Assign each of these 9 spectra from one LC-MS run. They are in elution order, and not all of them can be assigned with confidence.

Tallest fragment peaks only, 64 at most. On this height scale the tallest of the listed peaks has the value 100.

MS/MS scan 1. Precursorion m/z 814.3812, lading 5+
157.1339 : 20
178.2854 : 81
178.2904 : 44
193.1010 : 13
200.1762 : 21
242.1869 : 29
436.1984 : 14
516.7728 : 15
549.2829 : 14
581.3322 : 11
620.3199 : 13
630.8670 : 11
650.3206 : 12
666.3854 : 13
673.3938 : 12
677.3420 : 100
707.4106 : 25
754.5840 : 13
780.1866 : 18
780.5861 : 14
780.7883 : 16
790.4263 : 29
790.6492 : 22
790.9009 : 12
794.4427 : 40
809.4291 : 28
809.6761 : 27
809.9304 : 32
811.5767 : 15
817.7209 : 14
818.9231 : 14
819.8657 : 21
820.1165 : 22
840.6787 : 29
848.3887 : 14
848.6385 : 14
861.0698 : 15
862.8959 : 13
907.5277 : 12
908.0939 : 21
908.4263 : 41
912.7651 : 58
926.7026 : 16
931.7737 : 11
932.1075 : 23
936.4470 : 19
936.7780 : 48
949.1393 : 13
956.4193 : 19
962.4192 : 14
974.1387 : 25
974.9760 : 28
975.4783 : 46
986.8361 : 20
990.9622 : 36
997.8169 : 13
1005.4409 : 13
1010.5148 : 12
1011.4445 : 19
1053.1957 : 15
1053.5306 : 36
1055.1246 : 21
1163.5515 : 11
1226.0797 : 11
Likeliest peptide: KNGLHSVC[Carbamidomethyl]EEASC[Carbamidomethyl]PNLAEC[Carbamidomethyl]FNHGTATFMILGAIC[Carbamidomethyl]TR with an M+2 precursor (about even, 45%); alternatively KN[Deamidated]GLHSVC[Carbamidomethyl]EEASC[Carbamidomethyl]PNLAEC[Carbamidomethyl]FNHGTATFMILGAIC[Carbamidomethyl]TR with an M+1 precursor (less likely, 10%)
The extra dalton could be deamidation or an isotope peak.
Measured neutral mass: 4066.870 Da (M+2 peak)
Ion assignments (first sequence):
157.1339 : 20 "?"
178.2854 : 81 "?"
178.2904 : 44 "?"
193.1010 : 13 "?"
200.1762 : 21 "?"
242.1869 : 29 "?"
436.1984 : 14 "y3"
516.7728 : 15 "?"
549.2829 : 14 "y4"
581.3322 : 11 "?"
620.3199 : 13 "y5"
630.8670 : 11 "?"
650.3206 : 12 "?"
666.3854 : 13 "?"
673.3938 : 12 "?"
677.3420 : 100 "y6"
707.4106 : 25 "?"
754.5840 : 13 "?"
780.1866 : 18 "?"
780.5861 : 14 "?"
780.7883 : 16 "?"
790.4263 : 29 "y7"
790.6492 : 22 "?"
790.9009 : 12 "?"
794.4427 : 40 "?"
809.4291 : 28 "?"
809.6761 : 27 "?"
809.9304 : 32 "?"
811.5767 : 15 "?"
817.7209 : 14 "?"
818.9231 : 14 "?"
819.8657 : 21 "?"
820.1165 : 22 "?"
840.6787 : 29 "?"
848.3887 : 14 "?"
848.6385 : 14 "?"
861.0698 : 15 "?"
862.8959 : 13 "?"
907.5277 : 12 "?"
908.0939 : 21 "?"
908.4263 : 41 "?"
912.7651 : 58 "?"
926.7026 : 16 "?"
931.7737 : 11 "?"
932.1075 : 23 "?"
936.4470 : 19 "?"
936.7780 : 48 "?"
949.1393 : 13 "?"
956.4193 : 19 "?"
962.4192 : 14 "b26^3+"
974.1387 : 25 "?"
974.9760 : 28 "?"
975.4783 : 46 "?"
986.8361 : 20 "?"
990.9622 : 36 "?"
997.8169 : 13 "?"
1005.4409 : 13 "?"
1010.5148 : 12 "?"
1011.4445 : 19 "b27^3+"
1053.1957 : 15 "?"
1053.5306 : 36 "?"
1055.1246 : 21 "b28^3+"
1163.5515 : 11 "?"
1226.0797 : 11 "?"

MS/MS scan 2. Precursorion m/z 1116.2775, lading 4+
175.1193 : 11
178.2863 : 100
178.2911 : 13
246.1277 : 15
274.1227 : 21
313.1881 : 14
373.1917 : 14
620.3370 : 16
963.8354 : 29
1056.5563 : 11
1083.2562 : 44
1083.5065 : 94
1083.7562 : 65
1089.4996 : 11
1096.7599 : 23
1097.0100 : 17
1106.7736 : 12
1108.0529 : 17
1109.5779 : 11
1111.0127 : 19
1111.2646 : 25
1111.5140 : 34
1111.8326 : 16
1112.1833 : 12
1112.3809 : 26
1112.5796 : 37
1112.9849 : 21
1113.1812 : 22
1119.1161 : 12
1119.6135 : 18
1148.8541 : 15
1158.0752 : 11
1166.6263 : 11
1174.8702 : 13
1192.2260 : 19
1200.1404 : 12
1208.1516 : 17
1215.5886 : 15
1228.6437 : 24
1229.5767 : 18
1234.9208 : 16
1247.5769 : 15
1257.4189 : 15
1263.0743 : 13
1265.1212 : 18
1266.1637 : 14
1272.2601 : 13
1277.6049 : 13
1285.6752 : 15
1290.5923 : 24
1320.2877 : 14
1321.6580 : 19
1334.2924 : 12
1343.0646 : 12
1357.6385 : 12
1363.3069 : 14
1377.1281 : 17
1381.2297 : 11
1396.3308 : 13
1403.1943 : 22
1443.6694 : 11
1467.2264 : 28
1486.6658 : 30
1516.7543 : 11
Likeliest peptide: no peptide assigned
Measured neutral mass: 4461.081 Da

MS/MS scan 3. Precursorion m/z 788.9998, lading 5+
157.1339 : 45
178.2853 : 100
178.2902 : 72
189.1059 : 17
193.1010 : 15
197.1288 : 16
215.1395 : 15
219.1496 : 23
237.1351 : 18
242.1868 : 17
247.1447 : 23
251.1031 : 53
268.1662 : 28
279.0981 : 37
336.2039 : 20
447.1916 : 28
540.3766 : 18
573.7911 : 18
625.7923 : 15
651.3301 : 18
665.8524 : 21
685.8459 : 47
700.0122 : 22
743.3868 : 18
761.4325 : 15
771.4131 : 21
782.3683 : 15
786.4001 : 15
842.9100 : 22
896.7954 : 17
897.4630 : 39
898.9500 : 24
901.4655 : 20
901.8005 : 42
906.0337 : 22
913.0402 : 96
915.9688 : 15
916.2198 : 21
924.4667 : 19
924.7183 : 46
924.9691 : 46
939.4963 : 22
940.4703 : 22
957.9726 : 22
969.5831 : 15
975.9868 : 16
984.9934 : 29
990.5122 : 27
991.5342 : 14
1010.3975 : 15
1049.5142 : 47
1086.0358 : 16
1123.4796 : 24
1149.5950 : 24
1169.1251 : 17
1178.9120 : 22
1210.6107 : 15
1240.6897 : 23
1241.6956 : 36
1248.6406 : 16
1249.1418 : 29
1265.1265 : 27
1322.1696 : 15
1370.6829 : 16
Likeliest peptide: unknown
Measured neutral mass: 3939.963 Da

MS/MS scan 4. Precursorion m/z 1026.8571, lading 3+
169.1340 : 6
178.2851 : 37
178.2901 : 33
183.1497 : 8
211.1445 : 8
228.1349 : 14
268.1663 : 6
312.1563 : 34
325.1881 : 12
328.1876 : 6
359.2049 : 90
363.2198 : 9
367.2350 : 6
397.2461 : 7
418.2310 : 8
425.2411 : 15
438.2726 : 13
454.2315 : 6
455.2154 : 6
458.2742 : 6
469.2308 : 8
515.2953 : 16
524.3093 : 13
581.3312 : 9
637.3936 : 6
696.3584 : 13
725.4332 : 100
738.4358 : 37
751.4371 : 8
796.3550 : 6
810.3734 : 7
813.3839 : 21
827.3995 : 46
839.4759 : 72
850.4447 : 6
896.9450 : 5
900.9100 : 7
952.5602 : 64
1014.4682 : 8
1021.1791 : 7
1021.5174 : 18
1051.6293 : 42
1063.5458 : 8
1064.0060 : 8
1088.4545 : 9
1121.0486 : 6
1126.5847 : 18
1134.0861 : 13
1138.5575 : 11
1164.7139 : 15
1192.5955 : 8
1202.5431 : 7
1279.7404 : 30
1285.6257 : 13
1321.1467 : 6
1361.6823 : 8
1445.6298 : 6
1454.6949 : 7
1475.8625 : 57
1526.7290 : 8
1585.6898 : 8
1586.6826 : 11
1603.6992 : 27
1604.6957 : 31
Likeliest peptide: INPIE[Methyl]DMPYDENGTPVDIVLNPLGVPSR (highly likely, 85%)
Precursor mass error: +3.7 ppm
From protein: DNA-directed RNA polymerase subunit beta (rpoB, P0A8V4)
Position in protein: 1079-1106
Protein's organism: Escherichia coli
Measured neutral mass: 3077.549 Da
Order taken from the database: I1-N2, P8-D10, E11-N12, G13-T14, P15-V16, P22-L23, P26-R28
Ion assignments:
169.1340 : 6 "?"
178.2851 : 37 "?"
178.2901 : 33 "?"
183.1497 : 8 "int(PI-CO)"
211.1445 : 8 "int(PI)"
228.1349 : 14 "b2"
268.1663 : 6 "int(PLG)"
312.1563 : 34 "int(PVD)"
325.1881 : 12 "b3"
328.1876 : 6 "int(VDI)"
359.2049 : 90 "y3"
363.2198 : 9 "y7^2+"
367.2350 : 6 "int(PLGV)"
397.2461 : 7 "?"
418.2310 : 8 "?"
425.2411 : 15 "int(PVDI)"
438.2726 : 13 "b4"
454.2315 : 6 "?"
455.2154 : 6 "?"
458.2742 : 6 "y4"
469.2308 : 8 "int(PIE[Methyl]D)"
515.2953 : 16 "y5"
524.3093 : 13 "int(PVDIV)"
581.3312 : 9 "b5"
637.3936 : 6 "int(PVDIVL)"
696.3584 : 13 "b6"
725.4332 : 100 "y7"
738.4358 : 37 "y14^2+"
751.4371 : 8 "?"
796.3550 : 6 "?"
810.3734 : 7 "b7-NH3"
813.3839 : 21 "?"
827.3995 : 46 "b7"
839.4759 : 72 "y8"
850.4447 : 6 "?"
896.9450 : 5 "?"
900.9100 : 7 "?"
952.5602 : 64 "y9"
1014.4682 : 8 "?"
1021.1791 : 7 "p-NH3^3+"
1021.5174 : 18 "p-NH3^3+ isotope"
1051.6293 : 42 "y10"
1063.5458 : 8 "?"
1064.0060 : 8 "?"
1088.4545 : 9 "?"
1121.0486 : 6 "?"
1126.5847 : 18 "y21^2+"
1134.0861 : 13 "?"
1138.5575 : 11 "?"
1164.7139 : 15 "y11"
1192.5955 : 8 "?"
1202.5431 : 7 "b10"
1279.7404 : 30 "y12"
1285.6257 : 13 "?"
1321.1467 : 6 "y24^2+"
1361.6823 : 8 "?"
1445.6298 : 6 "b12"
1454.6949 : 7 "?"
1475.8625 : 57 "y14"
1526.7290 : 8 "?"
1585.6898 : 8 "b14-H2O"
1586.6826 : 11 "b14-NH3"
1603.6992 : 27 "b14"
1604.6957 : 31 "b14 isotope"

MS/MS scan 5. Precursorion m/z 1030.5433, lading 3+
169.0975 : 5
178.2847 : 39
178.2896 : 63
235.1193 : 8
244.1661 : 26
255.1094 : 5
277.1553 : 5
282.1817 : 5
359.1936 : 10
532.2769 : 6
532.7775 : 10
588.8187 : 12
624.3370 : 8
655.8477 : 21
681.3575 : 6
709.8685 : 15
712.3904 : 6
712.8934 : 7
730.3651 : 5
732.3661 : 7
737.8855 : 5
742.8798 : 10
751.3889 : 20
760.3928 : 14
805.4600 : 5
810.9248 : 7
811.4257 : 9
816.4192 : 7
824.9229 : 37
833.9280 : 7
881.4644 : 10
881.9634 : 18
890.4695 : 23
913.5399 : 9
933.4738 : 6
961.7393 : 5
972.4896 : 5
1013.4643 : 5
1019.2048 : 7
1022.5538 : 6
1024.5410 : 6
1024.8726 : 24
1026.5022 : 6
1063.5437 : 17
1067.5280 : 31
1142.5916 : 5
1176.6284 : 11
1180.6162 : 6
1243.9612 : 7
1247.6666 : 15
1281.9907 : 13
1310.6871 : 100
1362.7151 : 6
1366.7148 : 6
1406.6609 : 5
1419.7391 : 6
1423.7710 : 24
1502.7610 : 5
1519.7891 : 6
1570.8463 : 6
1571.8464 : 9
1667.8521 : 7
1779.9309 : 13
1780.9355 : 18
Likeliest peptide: no confident match
Measured neutral mass: 3088.608 Da

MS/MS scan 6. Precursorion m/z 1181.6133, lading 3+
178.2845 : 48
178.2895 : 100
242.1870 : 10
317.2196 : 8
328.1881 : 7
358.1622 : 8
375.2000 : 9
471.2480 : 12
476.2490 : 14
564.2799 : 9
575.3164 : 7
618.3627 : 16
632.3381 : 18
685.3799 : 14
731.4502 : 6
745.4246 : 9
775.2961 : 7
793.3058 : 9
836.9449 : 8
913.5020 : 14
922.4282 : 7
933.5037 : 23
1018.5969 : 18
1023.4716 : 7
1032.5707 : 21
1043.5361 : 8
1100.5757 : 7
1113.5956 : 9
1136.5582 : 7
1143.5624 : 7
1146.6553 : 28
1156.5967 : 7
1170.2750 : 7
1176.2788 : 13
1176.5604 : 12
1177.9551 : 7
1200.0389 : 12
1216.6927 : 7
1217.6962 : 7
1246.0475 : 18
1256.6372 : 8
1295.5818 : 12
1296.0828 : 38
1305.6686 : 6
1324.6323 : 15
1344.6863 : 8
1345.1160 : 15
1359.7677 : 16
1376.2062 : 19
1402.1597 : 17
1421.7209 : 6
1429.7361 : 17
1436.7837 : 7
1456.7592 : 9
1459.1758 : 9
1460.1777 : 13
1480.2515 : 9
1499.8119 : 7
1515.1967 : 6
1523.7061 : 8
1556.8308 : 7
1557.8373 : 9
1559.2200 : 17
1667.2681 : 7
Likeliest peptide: LEDIITPM[Oxidation]DVSIIGC[Carbamidomethyl]VVN[Deamidated]GPGEALVSTLGVTGGNK (about even, 55%); alternatively LEDIITPM[Oxidation]DVSIIGC[Carbamidomethyl]VVNGPGEALVSTLGVTGGNK with an M+1 precursor (less likely, 30%)
The extra dalton could be deamidation or an isotope peak.
From protein: 4-hydroxy-3-methylbut-2-en-1-yl diphosphate synthase (flavodoxin) (ispG, P62622)
Position in protein: 291-325
Protein's organism: Escherichia coli
Measured neutral mass: 3541.818 Da
Ion assignments (first sequence):
178.2845 : 48 "?"
178.2895 : 100 "?"
242.1870 : 10 "?"
317.2196 : 8 "?"
328.1881 : 7 "?"
358.1622 : 8 "b3"
375.2000 : 9 "y4"
471.2480 : 12 "b4"
476.2490 : 14 "y5"
564.2799 : 9 "?"
575.3164 : 7 "y6"
618.3627 : 16 "?"
632.3381 : 18 "y7"
685.3799 : 14 "b6"
731.4502 : 6 "?"
745.4246 : 9 "y8"
775.2961 : 7 "?"
793.3058 : 9 "?"
836.9449 : 8 "?"
913.5020 : 14 "?"
922.4282 : 7 "?"
933.5037 : 23 "y10"
1018.5969 : 18 "?"
1023.4716 : 7 "?"
1032.5707 : 21 "y11"
1043.5361 : 8 "?"
1100.5757 : 7 "y23^2+"
1113.5956 : 9 "?"
1136.5582 : 7 "?"
1143.5624 : 7 "b10"
1146.6553 : 28 "?"
1156.5967 : 7 "?"
1170.2750 : 7 "?"
1176.2788 : 13 "?"
1176.5604 : 12 "?"
1177.9551 : 7 "?"
1200.0389 : 12 "?"
1216.6927 : 7 "y13"
1217.6962 : 7 "y13 isotope"
1246.0475 : 18 "?"
1256.6372 : 8 "?"
1295.5818 : 12 "?"
1296.0828 : 38 "?"
1305.6686 : 6 "?"
1324.6323 : 15 "?"
1344.6863 : 8 "?"
1345.1160 : 15 "?"
1359.7677 : 16 "?"
1376.2062 : 19 "?"
1402.1597 : 17 "?"
1421.7209 : 6 "?"
1429.7361 : 17 "y29^2+"
1436.7837 : 7 "?"
1456.7592 : 9 "b13"
1459.1758 : 9 "?"
1460.1777 : 13 "?"
1480.2515 : 9 "y30^2+"
1499.8119 : 7 "y16"
1515.1967 : 6 "?"
1523.7061 : 8 "?"
1556.8308 : 7 "y17"
1557.8373 : 9 "y17 isotope"
1559.2200 : 17 "?"
1667.2681 : 7 "?"

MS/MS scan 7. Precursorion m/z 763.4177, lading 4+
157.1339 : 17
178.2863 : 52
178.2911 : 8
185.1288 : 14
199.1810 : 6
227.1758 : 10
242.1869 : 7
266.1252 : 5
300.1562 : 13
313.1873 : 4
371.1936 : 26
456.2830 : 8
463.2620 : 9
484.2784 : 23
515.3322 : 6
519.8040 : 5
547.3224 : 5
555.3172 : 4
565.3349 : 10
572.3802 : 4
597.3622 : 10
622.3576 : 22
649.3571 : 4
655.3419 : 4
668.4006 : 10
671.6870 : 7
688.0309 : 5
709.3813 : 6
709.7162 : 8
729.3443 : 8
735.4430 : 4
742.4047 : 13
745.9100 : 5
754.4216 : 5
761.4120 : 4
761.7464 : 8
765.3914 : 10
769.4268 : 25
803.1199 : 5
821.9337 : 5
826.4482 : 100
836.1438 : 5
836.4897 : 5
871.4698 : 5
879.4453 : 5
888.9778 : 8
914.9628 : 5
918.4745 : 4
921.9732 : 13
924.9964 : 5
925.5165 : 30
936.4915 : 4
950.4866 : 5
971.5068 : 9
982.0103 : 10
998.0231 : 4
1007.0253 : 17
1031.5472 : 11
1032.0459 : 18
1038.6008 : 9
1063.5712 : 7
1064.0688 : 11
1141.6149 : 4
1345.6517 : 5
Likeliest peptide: ALDAIIASVTE[Methyl]SLKEGDDVALVGFGTFAVK (less likely, 10%); alternatively ALDAIIASVTESLKE[Methyl]GDDVALVGFGTFAVK (less likely, 10%); alternatively ALDAIIASVTESLKEGD[Methyl]DVALVGFGTFAVK (less likely, 5%); alternatively ALDAIIASVTESLKEGDD[Methyl]VALVGFGTFAVK (less likely, 5%)
Localization is not certain.
Measured neutral mass: 3049.642 Da
Ion assignments (first sequence):
157.1339 : 17 "a2"
178.2863 : 52 "?"
178.2911 : 8 "?"
185.1288 : 14 "b2"
199.1810 : 6 "int(II-CO)"
227.1758 : 10 "int(II)"
242.1869 : 7 "int(LK)"
266.1252 : 5 "?"
300.1562 : 13 "b3"
313.1873 : 4 "?"
371.1936 : 26 "b4"
456.2830 : 8 "a5"
463.2620 : 9 "y9^2+"
484.2784 : 23 "b5"
515.3322 : 6 "?"
519.8040 : 5 "y10^2+"
547.3224 : 5 "y5-H2O"
555.3172 : 4 "y11^2+"
565.3349 : 10 "y5"
572.3802 : 4 "?"
597.3622 : 10 "b6"
622.3576 : 22 "y6"
649.3571 : 4 "?"
655.3419 : 4 "?"
668.4006 : 10 "b7"
671.6870 : 7 "?"
688.0309 : 5 "?"
709.3813 : 6 "?"
709.7162 : 8 "?"
729.3443 : 8 "?"
735.4430 : 4 "?"
742.4047 : 13 "?"
745.9100 : 5 "?"
754.4216 : 5 "?"
761.4120 : 4 "?"
761.7464 : 8 "?"
765.3914 : 10 "?"
769.4268 : 25 "y7"
803.1199 : 5 "?"
821.9337 : 5 "?"
826.4482 : 100 "y8"
836.1438 : 5 "?"
836.4897 : 5 "b9-H2O"
871.4698 : 5 "?"
879.4453 : 5 "?"
888.9778 : 8 "?"
914.9628 : 5 "?"
918.4745 : 4 "?"
921.9732 : 13 "b18^2+"
924.9964 : 5 "y18-NH3^2+"
925.5165 : 30 "y9"
936.4915 : 4 "?"
950.4866 : 5 "?"
971.5068 : 9 "b19^2+"
982.0103 : 10 "?"
998.0231 : 4 "b20-H2O^2+"
1007.0253 : 17 "b20^2+"
1031.5472 : 11 "?"
1032.0459 : 18 "?"
1038.6008 : 9 "y10"
1063.5712 : 7 "b21^2+"
1064.0688 : 11 "b21^2+ isotope"
1141.6149 : 4 "b23^2+"
1345.6517 : 5 "?"

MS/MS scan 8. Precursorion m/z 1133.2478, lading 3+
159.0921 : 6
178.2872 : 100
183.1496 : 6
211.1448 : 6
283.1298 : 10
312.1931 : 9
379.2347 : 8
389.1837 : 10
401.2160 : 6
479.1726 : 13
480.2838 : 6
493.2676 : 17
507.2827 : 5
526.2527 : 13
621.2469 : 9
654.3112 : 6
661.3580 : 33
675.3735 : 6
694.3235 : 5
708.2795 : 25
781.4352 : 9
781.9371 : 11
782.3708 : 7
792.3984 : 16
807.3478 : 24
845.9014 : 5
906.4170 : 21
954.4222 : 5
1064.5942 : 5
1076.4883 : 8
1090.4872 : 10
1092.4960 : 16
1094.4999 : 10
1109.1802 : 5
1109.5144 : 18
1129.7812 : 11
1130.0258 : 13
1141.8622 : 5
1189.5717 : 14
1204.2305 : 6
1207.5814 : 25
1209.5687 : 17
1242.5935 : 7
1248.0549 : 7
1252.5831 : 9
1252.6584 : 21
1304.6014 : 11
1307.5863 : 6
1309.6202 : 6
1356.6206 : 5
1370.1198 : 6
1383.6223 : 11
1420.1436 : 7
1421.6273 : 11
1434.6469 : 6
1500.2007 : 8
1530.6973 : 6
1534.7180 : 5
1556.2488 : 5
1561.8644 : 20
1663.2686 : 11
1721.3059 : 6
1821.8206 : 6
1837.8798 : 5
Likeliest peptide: SLFQSMPDAWGIDQLFPVLPLEGLDQVPER (about even, 60%)
Measured neutral mass: 3396.722 Da
Ion assignments:
159.0921 : 6 "immonium W"
178.2872 : 100 "?"
183.1496 : 6 "?"
211.1448 : 6 "?"
283.1298 : 10 "?"
312.1931 : 9 "?"
379.2347 : 8 "?"
389.1837 : 10 "?"
401.2160 : 6 "y3"
479.1726 : 13 "?"
480.2838 : 6 "?"
493.2676 : 17 "?"
507.2827 : 5 "?"
526.2527 : 13 "?"
621.2469 : 9 "?"
654.3112 : 6 "?"
661.3580 : 33 "?"
675.3735 : 6 "?"
694.3235 : 5 "b6"
708.2795 : 25 "?"
781.4352 : 9 "y14^2+"
781.9371 : 11 "y14^2+ isotope"
782.3708 : 7 "?"
792.3984 : 16 "?"
807.3478 : 24 "?"
845.9014 : 5 "?"
906.4170 : 21 "?"
954.4222 : 5 "?"
1064.5942 : 5 "?"
1076.4883 : 8 "?"
1090.4872 : 10 "?"
1092.4960 : 16 "?"
1094.4999 : 10 "?"
1109.1802 : 5 "?"
1109.5144 : 18 "?"
1129.7812 : 11 "?"
1130.0258 : 13 "?"
1141.8622 : 5 "?"
1189.5717 : 14 "?"
1204.2305 : 6 "?"
1207.5814 : 25 "?"
1209.5687 : 17 "?"
1242.5935 : 7 "?"
1248.0549 : 7 "?"
1252.5831 : 9 "?"
1252.6584 : 21 "y11"
1304.6014 : 11 "?"
1307.5863 : 6 "?"
1309.6202 : 6 "?"
1356.6206 : 5 "?"
1370.1198 : 6 "?"
1383.6223 : 11 "?"
1420.1436 : 7 "?"
1421.6273 : 11 "?"
1434.6469 : 6 "?"
1500.2007 : 8 "?"
1530.6973 : 6 "?"
1534.7180 : 5 "?"
1556.2488 : 5 "?"
1561.8644 : 20 "y14"
1663.2686 : 11 "?"
1721.3059 : 6 "?"
1821.8206 : 6 "?"
1837.8798 : 5 "?"

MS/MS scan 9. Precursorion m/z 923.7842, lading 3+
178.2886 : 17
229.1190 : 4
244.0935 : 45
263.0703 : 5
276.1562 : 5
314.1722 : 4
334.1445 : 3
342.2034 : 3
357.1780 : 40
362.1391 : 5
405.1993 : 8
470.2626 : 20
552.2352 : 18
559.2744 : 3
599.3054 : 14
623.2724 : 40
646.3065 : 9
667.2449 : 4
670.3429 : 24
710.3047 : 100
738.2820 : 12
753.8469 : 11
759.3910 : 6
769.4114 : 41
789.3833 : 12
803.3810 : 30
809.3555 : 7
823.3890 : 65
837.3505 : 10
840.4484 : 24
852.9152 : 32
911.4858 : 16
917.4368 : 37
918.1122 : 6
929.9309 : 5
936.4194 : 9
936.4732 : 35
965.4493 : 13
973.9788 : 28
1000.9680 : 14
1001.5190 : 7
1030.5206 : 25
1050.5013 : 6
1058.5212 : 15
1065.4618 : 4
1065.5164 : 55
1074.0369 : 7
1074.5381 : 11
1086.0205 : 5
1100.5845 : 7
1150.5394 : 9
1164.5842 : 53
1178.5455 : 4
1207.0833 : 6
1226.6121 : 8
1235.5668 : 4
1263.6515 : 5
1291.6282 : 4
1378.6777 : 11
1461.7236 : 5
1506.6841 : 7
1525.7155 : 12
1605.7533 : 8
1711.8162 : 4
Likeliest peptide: DQIIEAVAAM[Dioxidation]SVMDVVELISAM[Oxidation]EEK (more likely than not, 70%); alternatively DQIIEAVAAMSVM[Dioxidation]DVVELISAM[Oxidation]EEK (less likely, 20%)
Localization is not certain.
From protein: Large ribosomal subunit protein bL12 (rplL, P0A7K4)
Position in protein: 6-30
Protein's organism: Escherichia coli
Measured neutral mass: 2768.331 Da
Ion assignments (first sequence):
178.2886 : 17 "?"
229.1190 : 4 "int(VE)"
244.0935 : 45 "b2"
263.0703 : 5 "?"
276.1562 : 5 "y2"
314.1722 : 4 "int(IEA)"
334.1445 : 3 "?"
342.2034 : 3 "int(VEL)"
357.1780 : 40 "b3"
362.1391 : 5 "?"
405.1993 : 8 "y3"
470.2626 : 20 "b4"
552.2352 : 18 "y4"
559.2744 : 3 "y5-CH4SO"
599.3054 : 14 "b5"
623.2724 : 40 "y5"
646.3065 : 9 "y6-CH4SO"
667.2449 : 4 "?"
670.3429 : 24 "b6"
710.3047 : 100 "y6"
738.2820 : 12 "?"
753.8469 : 11 "?"
759.3910 : 6 "y7-CH4SO"
769.4114 : 41 "b7"
789.3833 : 12 "?"
803.3810 : 30 "?"
809.3555 : 7 "?"
823.3890 : 65 "y7"
837.3505 : 10 "?"
840.4484 : 24 "b8"
852.9152 : 32 "?"
911.4858 : 16 "b9"
917.4368 : 37 "?"
918.1122 : 6 "p-NH3^3+"
929.9309 : 5 "y16^2+"
936.4194 : 9 "?"
936.4732 : 35 "y8"
965.4493 : 13 "y17^2+"
973.9788 : 28 "?"
1000.9680 : 14 "y18^2+"
1001.5190 : 7 "y9-CH4SO"
1030.5206 : 25 "?"
1050.5013 : 6 "y19^2+"
1058.5212 : 15 "?"
1065.4618 : 4 "?"
1065.5164 : 55 "y9"
1074.0369 : 7 "?"
1074.5381 : 11 "?"
1086.0205 : 5 "y20^2+"
1100.5845 : 7 "y10-CH4SO"
1150.5394 : 9 "y21^2+"
1164.5842 : 53 "y10"
1178.5455 : 4 "?"
1207.0833 : 6 "y22^2+"
1226.6121 : 8 "?"
1235.5668 : 4 "?"
1263.6515 : 5 "y11"
1291.6282 : 4 "?"
1378.6777 : 11 "y12"
1461.7236 : 5 "?"
1506.6841 : 7 "b14"
1525.7155 : 12 "?"
1605.7533 : 8 "b15"
1711.8162 : 4 "?"

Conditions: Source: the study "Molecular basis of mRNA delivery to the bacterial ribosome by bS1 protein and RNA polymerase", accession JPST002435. Sample from Escherichia coli. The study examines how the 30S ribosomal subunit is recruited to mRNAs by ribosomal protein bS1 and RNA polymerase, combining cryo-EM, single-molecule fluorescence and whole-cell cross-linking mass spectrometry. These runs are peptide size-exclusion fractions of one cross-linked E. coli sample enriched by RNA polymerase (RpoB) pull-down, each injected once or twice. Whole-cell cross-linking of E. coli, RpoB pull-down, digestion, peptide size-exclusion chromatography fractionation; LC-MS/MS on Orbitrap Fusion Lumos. Sample conditions: fraction: peptide SEC fraction 5. Proteolysis was carried out with trypsin. MS instrument: Orbitrap Fusion Lumos | fragmentation: HCD.